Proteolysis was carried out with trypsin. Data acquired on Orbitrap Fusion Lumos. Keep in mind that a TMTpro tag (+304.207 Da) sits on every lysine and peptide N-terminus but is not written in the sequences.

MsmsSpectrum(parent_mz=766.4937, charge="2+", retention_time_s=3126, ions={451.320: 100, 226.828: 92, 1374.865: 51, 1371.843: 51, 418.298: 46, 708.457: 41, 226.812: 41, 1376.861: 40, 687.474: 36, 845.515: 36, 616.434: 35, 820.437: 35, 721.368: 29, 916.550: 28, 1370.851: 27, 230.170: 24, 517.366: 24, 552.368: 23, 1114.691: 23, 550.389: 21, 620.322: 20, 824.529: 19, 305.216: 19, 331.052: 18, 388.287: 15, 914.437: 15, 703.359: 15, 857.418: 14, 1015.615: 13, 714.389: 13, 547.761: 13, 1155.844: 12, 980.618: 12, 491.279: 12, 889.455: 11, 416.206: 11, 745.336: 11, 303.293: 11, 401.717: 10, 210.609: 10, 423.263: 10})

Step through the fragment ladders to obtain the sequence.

With m/z 766.4937 and charge 2+, the precursor has a neutral mass of 1530.973 Da.

y series | from C-terminus | start H2O + H+ (19.018):
y1 451.320: +432.302 = K(+304.21)
y2 552.368: +101.048 = T
y? 708.457: +156.089 = tentatively R, or G + V, order unknown
y? 845.515: +137.058 = H
y? 916.550: +71.035 = A
y? 1015.615: +99.065 = V
y? 1114.691: +99.076 = V
Spacing between the final y ion and MH+: 417.29 = L/I with the terminal +304.21

In the b series, reading runs from the N-terminus and begins at a proton (1.007):
b1 418.298: +417.291 = L/I with the terminal +304.21
b2 517.366: +99.068 = V
b3 616.434: +99.068 = V
b4 687.474: +71.040 = A
b5 824.529: +137.055 = H
b? 980.618: +156.089 = tentatively R, or G + V, order unknown
Final b -> MH+ less water: 533.35 = tentatively K(+304.21) + T, order unknown

Partial sequence: LVVAH[156.089]TK. L = Leu or Ile.

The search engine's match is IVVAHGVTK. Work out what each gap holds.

GV accounts for the 156.089 gap (calc. 156.090).
The peptide's calculated mass is 1530.974 Da.

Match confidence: confident, 99%
Fragment assignments: whole tag (305.216) | b1 (418.298) | y5(2+) (423.263) | y1 (451.320) | b2 (517.366) | y2 (552.368) | b3 (616.434) | b4 (687.474) | y4 (708.457) | b5 (824.529) | y5 (845.515) | y6 (916.550) | b7 (980.618) | y7 (1015.615) | y8 (1114.691)